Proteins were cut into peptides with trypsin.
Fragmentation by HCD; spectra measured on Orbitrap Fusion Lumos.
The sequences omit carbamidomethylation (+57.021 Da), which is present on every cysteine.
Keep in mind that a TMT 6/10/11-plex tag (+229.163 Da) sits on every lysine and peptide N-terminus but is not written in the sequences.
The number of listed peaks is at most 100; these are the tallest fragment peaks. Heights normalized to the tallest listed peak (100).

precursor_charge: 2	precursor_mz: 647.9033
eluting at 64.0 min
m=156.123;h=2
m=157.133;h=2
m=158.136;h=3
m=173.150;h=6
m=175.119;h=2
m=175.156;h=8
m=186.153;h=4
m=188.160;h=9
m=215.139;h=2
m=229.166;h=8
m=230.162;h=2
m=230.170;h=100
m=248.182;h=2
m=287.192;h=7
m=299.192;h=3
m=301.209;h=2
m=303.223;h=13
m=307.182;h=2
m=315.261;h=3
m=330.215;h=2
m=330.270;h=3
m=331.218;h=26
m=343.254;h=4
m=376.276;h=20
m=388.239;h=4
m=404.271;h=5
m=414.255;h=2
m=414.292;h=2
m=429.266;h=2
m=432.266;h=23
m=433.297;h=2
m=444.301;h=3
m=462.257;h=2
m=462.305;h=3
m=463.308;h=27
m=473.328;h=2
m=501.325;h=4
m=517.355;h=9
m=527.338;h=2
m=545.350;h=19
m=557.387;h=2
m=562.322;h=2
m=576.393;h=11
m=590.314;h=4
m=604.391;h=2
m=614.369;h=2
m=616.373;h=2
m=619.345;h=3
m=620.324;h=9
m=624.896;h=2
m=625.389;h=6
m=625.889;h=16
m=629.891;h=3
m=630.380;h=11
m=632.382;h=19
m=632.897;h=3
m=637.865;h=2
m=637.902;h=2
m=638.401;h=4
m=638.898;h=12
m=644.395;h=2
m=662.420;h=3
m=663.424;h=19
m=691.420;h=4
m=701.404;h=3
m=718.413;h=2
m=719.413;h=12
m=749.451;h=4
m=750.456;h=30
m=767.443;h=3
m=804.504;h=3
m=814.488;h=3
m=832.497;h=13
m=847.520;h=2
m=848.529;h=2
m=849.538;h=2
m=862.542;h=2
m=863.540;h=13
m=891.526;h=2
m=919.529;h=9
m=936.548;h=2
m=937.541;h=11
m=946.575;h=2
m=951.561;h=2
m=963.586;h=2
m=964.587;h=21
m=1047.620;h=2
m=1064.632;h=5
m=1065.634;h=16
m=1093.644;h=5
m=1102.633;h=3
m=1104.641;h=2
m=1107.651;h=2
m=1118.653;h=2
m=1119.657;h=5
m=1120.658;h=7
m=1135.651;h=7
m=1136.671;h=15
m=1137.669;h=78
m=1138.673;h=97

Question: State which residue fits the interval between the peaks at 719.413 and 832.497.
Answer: The distance between the peaks is 113.084, which fits the residue mass of leucine or isoleucine (L/I), 113.084.

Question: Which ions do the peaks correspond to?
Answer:
y1 376.276
y2 463.308
y3 576.393
y4 663.424
y5 750.456
y6 863.540
y7 964.587
b1 331.218
b2 432.266
b3 545.350
b4 632.382
b5 719.413
b6 832.497
b7 919.529
y7-H2O 946.575
b2-H2O 414.255
b3-H2O 527.338
b4-H2O 614.369
b5-H2O 701.404
b6-H2O 814.488
a1 303.223
a2 404.271
a3 517.355
a4 604.391
a5 691.420
a6 804.504
a7 891.526
parent-H2O++ 638.898
tag ion 230.170

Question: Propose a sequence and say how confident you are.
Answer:
* TTLSSLSK: firm, 99%

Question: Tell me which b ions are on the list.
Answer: b1, b2, b3, b4, b5, b6 and b7.

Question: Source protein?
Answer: Triosephosphate isomerase (tpiA, Q31NS8), residues 67 to 74 (not unique: other genes encoding it, 1).

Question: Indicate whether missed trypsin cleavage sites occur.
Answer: Zero.

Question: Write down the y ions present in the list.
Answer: y1, y2, y3, y4, y5, y6 and y7.